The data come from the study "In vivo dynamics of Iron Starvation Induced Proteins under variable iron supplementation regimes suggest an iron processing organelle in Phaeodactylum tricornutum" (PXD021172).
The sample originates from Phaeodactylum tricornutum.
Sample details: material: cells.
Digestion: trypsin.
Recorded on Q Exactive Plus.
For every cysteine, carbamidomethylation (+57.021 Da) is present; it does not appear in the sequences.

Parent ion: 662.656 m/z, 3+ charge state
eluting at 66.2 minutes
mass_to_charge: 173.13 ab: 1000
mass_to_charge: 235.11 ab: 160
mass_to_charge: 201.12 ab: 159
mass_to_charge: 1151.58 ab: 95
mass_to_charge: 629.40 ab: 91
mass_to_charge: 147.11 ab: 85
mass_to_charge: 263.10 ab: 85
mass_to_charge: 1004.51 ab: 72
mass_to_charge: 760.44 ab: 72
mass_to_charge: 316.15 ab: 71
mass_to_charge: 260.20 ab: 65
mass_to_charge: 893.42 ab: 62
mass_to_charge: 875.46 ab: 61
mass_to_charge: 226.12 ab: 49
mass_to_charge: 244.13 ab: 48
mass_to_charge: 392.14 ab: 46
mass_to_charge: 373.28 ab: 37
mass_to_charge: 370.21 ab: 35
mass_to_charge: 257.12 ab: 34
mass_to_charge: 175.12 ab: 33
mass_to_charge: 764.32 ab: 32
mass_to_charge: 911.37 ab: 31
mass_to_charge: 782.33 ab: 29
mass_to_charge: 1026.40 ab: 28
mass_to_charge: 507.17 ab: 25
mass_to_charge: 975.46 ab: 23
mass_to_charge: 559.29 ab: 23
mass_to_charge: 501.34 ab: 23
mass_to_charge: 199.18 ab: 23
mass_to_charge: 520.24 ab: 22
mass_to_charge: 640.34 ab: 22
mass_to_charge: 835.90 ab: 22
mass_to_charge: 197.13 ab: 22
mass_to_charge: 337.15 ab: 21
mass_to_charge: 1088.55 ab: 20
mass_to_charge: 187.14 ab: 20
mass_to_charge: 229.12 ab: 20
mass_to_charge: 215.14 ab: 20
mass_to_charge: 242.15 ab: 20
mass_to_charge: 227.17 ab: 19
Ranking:
- SIDFEDKFEDMGAQLIK (almost certain, 99%)
Mods: none | Elemental formula: C88H136N20O30S | Intensity explained: 88% | Cleavages seen: 12 of 16 | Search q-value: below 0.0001 | Organism: Phaeodactylum tricornutum | Residues the ladder does not order: S1-I2, F4-D6, G12-A13
Ions assigned:
- 147.11: y1
- 173.13: a2
- 187.14: y3(2+)
- 199.18: int. LI-CO
- 201.12: b2
- 227.17: int. LI
- 229.12: int. ID
- 235.11: int. DF-CO
- 242.15: int. QL
- 244.13: int. DK
- 257.12: int. GAQ
- 260.20: y2
- 263.10: int. DF
- 316.15: b3
- 370.21: int. GAQL
- 373.28: y3
- 392.14: int. DFE
- 501.34: y4
- 507.17: int. DFED
- 520.24: int. FEDK
- 629.40: y6
- 640.34: y11(2+)
- 760.44: y7
- 835.90: y14(2+)
- 875.46: y8
- 893.42: y15(2+)
- 1004.51: y9
- 1151.58: y10